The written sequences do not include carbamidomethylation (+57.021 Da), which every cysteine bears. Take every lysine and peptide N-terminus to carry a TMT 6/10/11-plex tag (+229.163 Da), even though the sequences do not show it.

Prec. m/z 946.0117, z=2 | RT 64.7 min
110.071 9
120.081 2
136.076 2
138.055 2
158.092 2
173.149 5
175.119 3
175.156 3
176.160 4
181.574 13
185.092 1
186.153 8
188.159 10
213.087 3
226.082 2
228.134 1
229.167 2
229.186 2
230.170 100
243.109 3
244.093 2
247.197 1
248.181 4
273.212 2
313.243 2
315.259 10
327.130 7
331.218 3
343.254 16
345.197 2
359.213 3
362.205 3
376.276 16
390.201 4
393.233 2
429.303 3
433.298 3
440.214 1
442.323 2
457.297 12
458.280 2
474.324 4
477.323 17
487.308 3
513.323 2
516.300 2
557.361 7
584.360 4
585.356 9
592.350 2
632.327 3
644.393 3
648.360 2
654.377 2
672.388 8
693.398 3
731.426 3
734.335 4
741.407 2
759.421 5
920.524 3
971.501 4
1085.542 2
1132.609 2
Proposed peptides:
1) LNQSSPDNLTDTK (confidence 99%)
Modifications: only the fixed ones
Calculated mass: 1890.0100 Da
Precursor error: -0.6 ppm
Cleavages seen: 11 of 12
Source protein: Calmodulin-regulated spectrin-associated protein 2 (Camsap2, Q8C1B1)
Residues: 569-581
Species: Mus musculus
Neutral mass: 1890.009 Da
Order not fixed by the main ion series: P6-D7
Fragment annotation:
110.071 9 ?
120.081 2 ?
136.076 2 ?
138.055 2 ?
158.092 2 ?
173.149 5 ?
175.119 3 ?
175.156 3 ?
176.160 4 ?
181.574 13 ?
185.092 1 ?
186.153 8 ?
188.159 10 ?
213.087 3 ?
226.082 2 ?
228.134 1 ?
229.167 2 ?
229.186 2 ?
230.170 100 whole tag
243.109 3 ?
244.093 2 ?
247.197 1 ?
248.181 4 ?
273.212 2 ?
313.243 2 ?
315.259 10 a1+
327.130 7 internal PDN
331.218 3 ?
343.254 16 b1+
345.197 2 ?
359.213 3 ?
362.205 3 ?
376.276 16 y1+
390.201 4 ?
393.233 2 ?
429.303 3 a2+
433.298 3 ?
440.214 1 internal PDNL
442.323 2 ?
457.297 12 b2+
458.280 2 ?
474.324 4 ?
477.323 17 y2+
487.308 3 ?
513.323 2 ?
516.300 2 ?
557.361 7 a3+
584.360 4 ?
585.356 9 b3+
592.350 2 y3+
632.327 3 ?
644.393 3 a4+
648.360 2 ?
654.377 2 b4-H2O+
672.388 8 b4+
693.398 3 y4+
731.426 3 a5+
734.335 4 ?
741.407 2 b5-H2O+
759.421 5 b5+
920.524 3 y6+
971.501 4 b7+
1085.542 2 b8+
1132.609 2 y8+

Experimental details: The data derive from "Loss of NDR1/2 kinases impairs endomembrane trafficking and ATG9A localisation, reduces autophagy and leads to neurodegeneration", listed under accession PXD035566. Taxon: Mus musculus. Conditions of this sample: strain: C57BL/6J background; material: hippocampus; time: postnatal day 20; extract: total proteome (phospho-enrichment flow-through), high-pH reversed-phase fraction; tmt mix: 5 control and 5 Ndr1/2 double knockout hippocampi; fraction: high-pH fraction 4. enzyme=trypsin. Acquisition details: instrument Orbitrap Eclipse, fragmentation HCD.